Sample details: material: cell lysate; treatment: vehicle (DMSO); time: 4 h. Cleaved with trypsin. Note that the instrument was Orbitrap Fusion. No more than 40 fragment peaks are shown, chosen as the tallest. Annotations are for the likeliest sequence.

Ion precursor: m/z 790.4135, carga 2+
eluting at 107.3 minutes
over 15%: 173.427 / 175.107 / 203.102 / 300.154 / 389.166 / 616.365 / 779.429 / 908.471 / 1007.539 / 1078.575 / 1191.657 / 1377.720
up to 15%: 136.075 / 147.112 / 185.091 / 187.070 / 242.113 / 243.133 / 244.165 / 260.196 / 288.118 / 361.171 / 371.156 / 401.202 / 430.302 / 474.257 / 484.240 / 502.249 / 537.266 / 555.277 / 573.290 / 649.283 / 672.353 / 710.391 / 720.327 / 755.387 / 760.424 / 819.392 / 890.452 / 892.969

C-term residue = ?
The residue is lysine (K).

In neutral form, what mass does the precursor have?
It is 1578.812 Da, since (m/z − 1.00728) × 2 gives that value.

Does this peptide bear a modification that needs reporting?
Nope.

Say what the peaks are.
147.112: y1 +K, 260.196: y2 +L, 430.302: y4 +AV, 616.365: y6 +GE, 779.429: y7 +Y, 908.471: y8 +E, 1007.539: y9 +V, 1078.575: y10 +A, 1191.657: y11 +I, 1377.720: y13 +GE, 203.102: b2 +TT, 389.166: b4 +GE, 502.249: b5 +I, 573.290: b6 +A, 672.353: b7 +V, 890.452: y8-H2O, 185.091: b2-H2O, 242.113: b3-H2O, 371.156: b4-H2O, 484.240: b5-H2O, 555.277: b6-H2O, 175.107: a2, 361.171: a4, 474.257: a5, 187.070: int GE, 243.133: int EI, 288.118: int TGE, 300.154: int GEI, 401.202: int TGEI, 136.075: Imm-Y

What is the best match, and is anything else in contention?
TTGEIAVEYGEAVLK
Match confidence: 0.99

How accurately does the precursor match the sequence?
Theoretical m/z = 790.4143, thus error = -1.0 ppm.

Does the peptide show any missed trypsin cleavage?
Missed sites: 0.

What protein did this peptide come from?
Uncharacterized protein (CLOSTASPAR_05560, C0D8G2, [Clostridium] asparagiforme), residues 98 to 112.